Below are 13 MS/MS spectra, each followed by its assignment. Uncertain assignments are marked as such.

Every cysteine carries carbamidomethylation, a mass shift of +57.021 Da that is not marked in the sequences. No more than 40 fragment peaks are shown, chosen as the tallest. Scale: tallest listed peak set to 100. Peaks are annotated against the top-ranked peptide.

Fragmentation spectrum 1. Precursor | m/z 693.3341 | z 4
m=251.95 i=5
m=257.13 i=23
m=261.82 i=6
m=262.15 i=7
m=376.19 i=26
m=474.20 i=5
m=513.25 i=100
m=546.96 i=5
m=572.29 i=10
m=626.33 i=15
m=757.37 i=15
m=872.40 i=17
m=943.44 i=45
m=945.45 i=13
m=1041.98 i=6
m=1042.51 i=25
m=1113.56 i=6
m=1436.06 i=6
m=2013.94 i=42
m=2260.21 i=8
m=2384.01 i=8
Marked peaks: {"y2 +SR": 262.15, "y3 +N": 376.19, "y4 +H": 513.25, "y4(2+)": 257.13, "y5 +I": 626.33, "y6 +M": 757.37, "y7 +D": 872.40, "y8 +A": 943.44, "y9 +V": 1042.51, "y10 +A": 1113.56, "b19": 2013.94}
Possible peptides:
1. KTAIFQGGEDRHGEMAVADMIHNSR - 0.90
Molecular formula: C115H184N38O38S2 | Monoisotopic mass: 2769.3075 Da | Stretches of unproven order: K1-M15, S24-R25

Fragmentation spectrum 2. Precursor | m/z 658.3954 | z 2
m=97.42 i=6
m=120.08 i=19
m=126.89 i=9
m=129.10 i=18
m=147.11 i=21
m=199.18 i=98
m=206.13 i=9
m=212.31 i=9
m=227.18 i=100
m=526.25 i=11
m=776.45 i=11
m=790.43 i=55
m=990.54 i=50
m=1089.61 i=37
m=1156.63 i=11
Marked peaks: {"y1 +K": 147.11, "y8": 790.43, "y10 +SL": 990.54, "y11 +V": 1089.61, "b2 +LL": 227.18, "y1-18": 129.10, "a2": 199.18}
Possible peptides:
1. LLVSLGSGVTIEK - 0.90
Molecular formula: C59H106N14O19 | Monoisotopic mass: 1314.7759 Da | Stretches of unproven order: S4-L5, G6-E12

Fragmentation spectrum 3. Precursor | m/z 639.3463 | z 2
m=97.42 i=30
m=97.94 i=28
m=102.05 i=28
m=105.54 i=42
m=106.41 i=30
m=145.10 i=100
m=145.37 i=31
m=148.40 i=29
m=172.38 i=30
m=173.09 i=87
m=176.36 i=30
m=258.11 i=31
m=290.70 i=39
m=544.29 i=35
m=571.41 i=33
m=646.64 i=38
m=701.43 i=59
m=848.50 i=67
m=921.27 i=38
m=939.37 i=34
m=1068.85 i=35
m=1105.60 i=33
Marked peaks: {"y6": 701.43, "y7 +F": 848.50, "y9 +EQ": 1105.60, "b2 +TA": 173.09, "y9-18(2+)": 544.29, "a2": 145.10, "EQ internal": 258.11, "imm E": 102.05}
Possible peptides:
1. TAEQFGIRVEK - 0.90
Molecular formula: C56H92N16O18 | Monoisotopic mass: 1276.6776 Da | Stretches of unproven order: T1-A2, E3-Q4, G6-K11

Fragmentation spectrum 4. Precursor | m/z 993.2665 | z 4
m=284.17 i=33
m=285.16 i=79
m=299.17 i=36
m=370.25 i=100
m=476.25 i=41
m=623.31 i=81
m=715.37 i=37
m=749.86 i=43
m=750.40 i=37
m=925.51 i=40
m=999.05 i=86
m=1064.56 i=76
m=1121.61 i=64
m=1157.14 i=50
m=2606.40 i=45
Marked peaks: {"y4": 476.25, "y5 +F": 623.31, "y16(2+)": 925.51, "y17(2+) +F": 999.05, "y18(2+) +M": 1064.56, "b4": 285.16}
Possible peptides:
1. GVAGIESLSKELEGQCALMFTNISPFKLNLVFSQNK - 0.60
2. another sequence or form - 0.40

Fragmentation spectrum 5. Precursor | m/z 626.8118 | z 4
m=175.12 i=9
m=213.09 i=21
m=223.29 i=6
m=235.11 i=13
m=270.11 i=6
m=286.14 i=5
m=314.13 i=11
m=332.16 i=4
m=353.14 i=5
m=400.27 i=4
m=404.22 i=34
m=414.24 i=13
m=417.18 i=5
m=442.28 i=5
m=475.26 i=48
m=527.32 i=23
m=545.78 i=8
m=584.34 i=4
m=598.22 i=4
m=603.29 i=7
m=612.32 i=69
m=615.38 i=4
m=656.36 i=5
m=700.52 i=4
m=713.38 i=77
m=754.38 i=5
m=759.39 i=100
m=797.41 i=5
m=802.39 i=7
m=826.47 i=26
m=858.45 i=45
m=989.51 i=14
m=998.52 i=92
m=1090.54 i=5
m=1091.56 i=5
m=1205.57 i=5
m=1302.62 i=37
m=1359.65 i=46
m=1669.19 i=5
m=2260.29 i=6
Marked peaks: {"y1 +R": 175.12, "y4 +GTA": 404.22, "y5 +A": 475.26, "y6 +H": 612.32, "y7 +F": 759.39, "y8 +V": 858.45, "y9 +M": 989.51, "y10 +T": 1090.54, "y10(2+)": 545.78, "y11 +D": 1205.57, "y11(2+)": 603.29, "y12 +P": 1302.62, "y13 +G": 1359.65, "b4": 414.24, "b5 +I": 527.32, "b6 +E": 656.36, "b7 +G": 713.38, "b8 +L": 826.47, "b10 +GD": 998.52, "PD internal": 213.09, "GPD internal": 270.11, "GEV internal": 286.14, "PDT internal": 314.13, "TMV internal": 332.16, "DFGP internal": 417.18}
Possible peptides:
1. KGEVIEGLGDFGPDTMVFHAGTAR - 0.99
Molecular formula: C110H170N30O35S | Monoisotopic mass: 2503.2166 Da | Stretches of unproven order: K1-V4, G9-D10, G21-A23

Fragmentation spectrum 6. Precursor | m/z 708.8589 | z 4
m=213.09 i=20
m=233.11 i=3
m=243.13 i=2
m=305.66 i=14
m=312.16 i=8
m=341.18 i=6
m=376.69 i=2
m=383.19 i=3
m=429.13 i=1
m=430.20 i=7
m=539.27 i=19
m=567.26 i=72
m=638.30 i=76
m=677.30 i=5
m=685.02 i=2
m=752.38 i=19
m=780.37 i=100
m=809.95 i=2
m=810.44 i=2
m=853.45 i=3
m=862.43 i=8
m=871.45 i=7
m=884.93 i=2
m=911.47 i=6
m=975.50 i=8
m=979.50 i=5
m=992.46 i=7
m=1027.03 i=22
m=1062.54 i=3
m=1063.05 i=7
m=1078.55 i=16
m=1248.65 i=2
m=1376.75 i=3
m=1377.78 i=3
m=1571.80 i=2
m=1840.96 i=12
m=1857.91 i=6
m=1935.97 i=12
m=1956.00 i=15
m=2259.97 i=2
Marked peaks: {"y2 +DV": 233.11, "y6": 677.30, "y9 +LGK": 975.50, "y14": 1571.80, "y16(2+) +AV": 871.45, "y17 +V": 1840.96, "y18 +D": 1956.00, "y19(2+) +P": 1027.03, "y19(3+)": 685.02, "y20(2+) +A": 1062.54, "b4": 430.20, "b5 +H": 567.26, "b6 +A": 638.30, "b8 +AA": 780.37, "b10 +PD": 992.46, "b18": 1857.91, "a5": 539.27, "a8": 752.38, "PD internal": 213.09, "LE internal": 243.13, "PDV internal": 312.16, "APDV internal": 383.19}
Possible peptides:
1. SRGEHAAAPDVAVRPEVDLGKLESDDV - 0.90
Molecular formula: C119H194N36O44 | Monoisotopic mass: 2831.4050 Da | Stretches of unproven order: S1-E4, A12-V13, R14-D18, L19-K21, L22-D25, D26-V27

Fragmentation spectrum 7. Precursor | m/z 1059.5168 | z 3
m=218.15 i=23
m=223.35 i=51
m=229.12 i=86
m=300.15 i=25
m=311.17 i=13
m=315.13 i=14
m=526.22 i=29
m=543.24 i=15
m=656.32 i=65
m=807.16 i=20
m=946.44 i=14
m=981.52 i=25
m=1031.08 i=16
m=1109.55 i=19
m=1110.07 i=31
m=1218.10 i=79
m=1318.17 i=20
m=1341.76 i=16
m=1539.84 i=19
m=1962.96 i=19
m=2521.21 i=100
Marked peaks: {"y2 +AK": 218.15, "y13": 1539.84, "y21(2+)": 1109.55, "y24 +SSE": 2521.21, "b2 +DL": 229.12, "b3 +A": 300.15, "b5 +EN": 543.24, "b6 +L": 656.32, "b5-17": 526.22, "AEN internal": 315.13}
Possible peptides:
1. DLAENLSSEGAEGSGGYAQYFTTIRDLLAK - 0.60
2. another sequence or form - 0.40

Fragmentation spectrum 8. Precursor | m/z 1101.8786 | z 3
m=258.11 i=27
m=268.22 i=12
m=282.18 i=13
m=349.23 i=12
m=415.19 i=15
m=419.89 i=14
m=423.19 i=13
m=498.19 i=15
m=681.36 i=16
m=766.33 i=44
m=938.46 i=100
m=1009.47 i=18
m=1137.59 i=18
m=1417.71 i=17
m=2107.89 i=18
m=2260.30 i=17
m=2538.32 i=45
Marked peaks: {"y8": 938.46, "y10 +KA": 1137.59, "y23": 2538.32, "b4": 415.19, "b7 +GYM": 766.33, "EQ internal": 258.11, "PAL internal": 282.18}
Possible peptides:
1. GNKDGYMPALSSFEQVTDIIKAPDDEVHVK - 0.60
2. another sequence or form - 0.40

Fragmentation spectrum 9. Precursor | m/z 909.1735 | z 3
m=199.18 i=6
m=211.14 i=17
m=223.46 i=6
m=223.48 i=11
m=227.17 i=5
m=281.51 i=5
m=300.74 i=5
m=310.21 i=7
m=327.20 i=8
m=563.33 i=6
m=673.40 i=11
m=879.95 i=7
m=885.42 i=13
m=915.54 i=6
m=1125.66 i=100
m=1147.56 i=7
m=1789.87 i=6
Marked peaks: {"y6": 673.40, "y10": 1125.66, "y10(2+)": 563.33, "b2 +LL": 227.17, "a2": 199.18, "LP internal": 211.14, "PLV internal": 310.21, "VQV internal": 327.20}
Possible peptides:
1. LLPLVESEETYVQVPIEIAERLGK - 0.60
2. another sequence or form - 0.40

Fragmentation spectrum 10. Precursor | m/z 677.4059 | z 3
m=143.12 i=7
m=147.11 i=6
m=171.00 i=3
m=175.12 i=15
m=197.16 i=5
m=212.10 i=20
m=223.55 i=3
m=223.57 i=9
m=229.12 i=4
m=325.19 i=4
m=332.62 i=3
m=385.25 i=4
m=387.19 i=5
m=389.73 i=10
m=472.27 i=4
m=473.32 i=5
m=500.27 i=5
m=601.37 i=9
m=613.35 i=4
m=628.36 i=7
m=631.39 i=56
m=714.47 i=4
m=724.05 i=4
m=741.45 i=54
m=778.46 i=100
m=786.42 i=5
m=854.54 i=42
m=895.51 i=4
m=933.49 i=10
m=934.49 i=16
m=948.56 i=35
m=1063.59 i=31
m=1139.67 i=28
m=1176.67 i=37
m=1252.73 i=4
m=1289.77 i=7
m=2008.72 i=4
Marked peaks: {"y1 +R": 175.12, "y4 +GIK": 473.32, "y6 +GT": 631.39, "y7 +F": 778.46, "y7(2+)": 389.73, "y9 +GI": 948.56, "y10 +D": 1063.59, "y11 +L": 1176.67, "y12 +I": 1289.77, "b6": 628.36, "b7 +I": 741.45, "b8 +I": 854.54, "b11 +LDG": 1139.67, "b12 +I": 1252.73, "DI internal": 229.12, "LSAD internal": 387.19}
Possible peptides:
1. KILSADIILDGIFGTGIKR - 0.99
Molecular formula: C93H160N24O26 | Monoisotopic mass: 2029.1936 Da | Stretches of unproven order: K1-D6, G14-T15, G16-K18

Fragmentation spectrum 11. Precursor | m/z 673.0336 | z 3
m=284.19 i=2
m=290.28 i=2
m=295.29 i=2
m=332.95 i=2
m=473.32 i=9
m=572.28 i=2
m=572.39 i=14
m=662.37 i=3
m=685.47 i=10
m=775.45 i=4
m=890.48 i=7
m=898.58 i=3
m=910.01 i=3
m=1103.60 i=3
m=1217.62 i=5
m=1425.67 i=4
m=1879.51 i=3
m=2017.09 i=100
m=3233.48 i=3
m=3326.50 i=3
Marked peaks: {"y4": 473.32, "y5 +V": 572.39, "y6 +I": 685.47, "y8 +NV": 898.58, "precursor": 2017.09}
Possible peptides:
1. AQASNM[Oxidation]KDSGLNVIVGLRK - 0.60
2. another sequence or form - 0.40

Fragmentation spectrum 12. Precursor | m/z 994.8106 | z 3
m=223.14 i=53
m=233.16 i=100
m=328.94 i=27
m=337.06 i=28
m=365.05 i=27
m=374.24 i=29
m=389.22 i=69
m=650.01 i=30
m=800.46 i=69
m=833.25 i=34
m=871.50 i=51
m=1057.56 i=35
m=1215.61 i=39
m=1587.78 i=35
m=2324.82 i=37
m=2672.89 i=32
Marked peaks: {"y4": 374.24, "y8": 800.46, "y9 +A": 871.50, "y11 +GE": 1057.56, "y17": 1587.78, "b3 +FIQ": 389.22, "a2": 233.16}
Possible peptides:
1. FIQMTDKGDM[Oxidation]LVGEGEGTGEAPNSKGVAK - 0.65
2. FIQM[Oxidation]TDKGDMLVGEGEGTGEAPNSKGVAK - 0.25

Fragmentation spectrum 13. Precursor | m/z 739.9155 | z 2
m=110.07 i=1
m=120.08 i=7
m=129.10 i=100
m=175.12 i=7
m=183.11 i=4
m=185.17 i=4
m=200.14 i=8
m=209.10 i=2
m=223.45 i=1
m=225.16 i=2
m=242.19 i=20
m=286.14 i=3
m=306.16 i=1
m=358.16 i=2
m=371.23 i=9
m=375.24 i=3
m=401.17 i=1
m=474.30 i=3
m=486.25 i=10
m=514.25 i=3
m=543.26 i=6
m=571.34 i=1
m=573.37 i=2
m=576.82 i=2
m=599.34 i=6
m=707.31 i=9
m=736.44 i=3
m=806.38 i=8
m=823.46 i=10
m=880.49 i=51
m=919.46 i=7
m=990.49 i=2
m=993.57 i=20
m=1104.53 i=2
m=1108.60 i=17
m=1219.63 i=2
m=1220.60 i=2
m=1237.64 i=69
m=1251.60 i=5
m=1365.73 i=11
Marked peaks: {"y1 +R": 175.12, "y3 +SI": 375.24, "y4 +V": 474.30, "y5 +V": 573.37, "y6 +Y": 736.44, "y7 +S": 823.46, "y8 +G": 880.49, "y9 +I": 993.57, "y10 +D": 1108.60, "y11 +E": 1237.64, "y12 +K": 1365.73, "b2 +LK": 242.19, "b3 +E": 371.23, "b4 +D": 486.25, "b5 +I": 599.34, "y11-18": 1219.63, "y11-17": 1220.60, "b2-17": 225.16, "a5": 571.34, "DIG internal": 286.14}
Possible peptides:
1. LKEDIGSYVVSIR - 0.99
Molecular formula: C66H111N17O21 | Monoisotopic mass: 1477.8140 Da | Stretches of unproven order: S11-I12

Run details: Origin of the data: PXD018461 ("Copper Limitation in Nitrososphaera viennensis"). Sample source (organism): Nitrososphaera viennensis EN76. The protease here was trypsin. Instrument: Q Exactive Plus. Peaks come from MaxQuant's processed lists, in which most multiply charged fragments are given as 1+.